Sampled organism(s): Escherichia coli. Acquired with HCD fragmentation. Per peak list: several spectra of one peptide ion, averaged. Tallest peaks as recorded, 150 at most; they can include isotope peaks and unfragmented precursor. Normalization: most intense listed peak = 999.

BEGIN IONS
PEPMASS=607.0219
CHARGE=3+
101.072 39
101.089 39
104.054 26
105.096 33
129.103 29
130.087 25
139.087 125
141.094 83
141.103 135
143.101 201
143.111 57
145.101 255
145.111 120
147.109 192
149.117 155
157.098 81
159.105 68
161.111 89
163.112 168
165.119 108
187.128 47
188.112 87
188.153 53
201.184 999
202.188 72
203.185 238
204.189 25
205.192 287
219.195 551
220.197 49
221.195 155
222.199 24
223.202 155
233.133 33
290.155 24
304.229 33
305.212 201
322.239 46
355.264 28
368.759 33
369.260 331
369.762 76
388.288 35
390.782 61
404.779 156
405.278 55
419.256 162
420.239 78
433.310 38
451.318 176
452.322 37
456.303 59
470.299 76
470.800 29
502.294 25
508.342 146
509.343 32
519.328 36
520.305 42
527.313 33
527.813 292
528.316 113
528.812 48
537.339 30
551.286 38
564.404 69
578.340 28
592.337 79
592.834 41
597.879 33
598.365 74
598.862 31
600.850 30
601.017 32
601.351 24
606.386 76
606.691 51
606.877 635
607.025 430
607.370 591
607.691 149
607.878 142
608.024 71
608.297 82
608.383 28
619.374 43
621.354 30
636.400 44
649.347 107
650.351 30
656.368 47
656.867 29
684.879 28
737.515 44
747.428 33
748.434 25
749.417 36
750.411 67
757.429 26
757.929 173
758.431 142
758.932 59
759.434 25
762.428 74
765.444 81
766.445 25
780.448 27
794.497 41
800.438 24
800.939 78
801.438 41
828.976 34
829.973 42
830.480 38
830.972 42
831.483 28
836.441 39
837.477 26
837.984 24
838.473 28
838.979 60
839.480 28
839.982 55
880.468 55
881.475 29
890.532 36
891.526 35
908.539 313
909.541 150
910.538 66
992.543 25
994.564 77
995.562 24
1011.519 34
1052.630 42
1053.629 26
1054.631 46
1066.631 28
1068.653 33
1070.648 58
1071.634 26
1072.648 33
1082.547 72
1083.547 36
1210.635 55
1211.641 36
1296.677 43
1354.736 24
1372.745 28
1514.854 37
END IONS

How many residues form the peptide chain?
Length: 8 residues.

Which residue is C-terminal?
Lysine, i.e. K.

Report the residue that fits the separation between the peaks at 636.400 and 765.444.
Between the peaks lies a gap of 129.044, matching glutamate (E), for which the residue mass is 129.043.

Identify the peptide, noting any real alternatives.
[iTRAQ8plex]-K[iTRAQ8plex]AMDEQGK[iTRAQ8plex] - 99%

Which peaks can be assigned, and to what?
101.072: immonium Q; 104.054: immonium M; 305.212: tag ion; 369.260: b1++; 369.762: b1++ M+1; 404.779: b2++; 405.278: b2++ M+1; 433.310: y1-H2O; 451.318: y1; 452.322: y1 M+1; 470.299: b3++; 470.800: b3++ M+1; 508.342: y2; 509.343: y2 M+1; 527.813: b4++; 528.316: b4++ M+1; 528.812: b4++ M+2; 592.337: b5++; 592.834: b5++ M+1; 601.017: precursor-H2O+++; 601.351: precursor-H2O+++ M+1; 607.025: precursor+++; 607.370: precursor+++ M+1; 619.374: y3-NH3; 636.400: y3; 656.368: b6++; 656.867: b6++ M+1; 684.879: b7++; 737.515: b1; 747.428: y4-H2O; 748.434: y4-H2O M+1; 765.444: y4; 766.445: y4 M+1; 880.468: y5; 881.475: y5 M+1; 1011.519: y6; 1054.631: b4; 1082.547: y7; 1083.547: y7 M+1

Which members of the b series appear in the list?
b1, b2, b3, b4, b5, b6 and b7.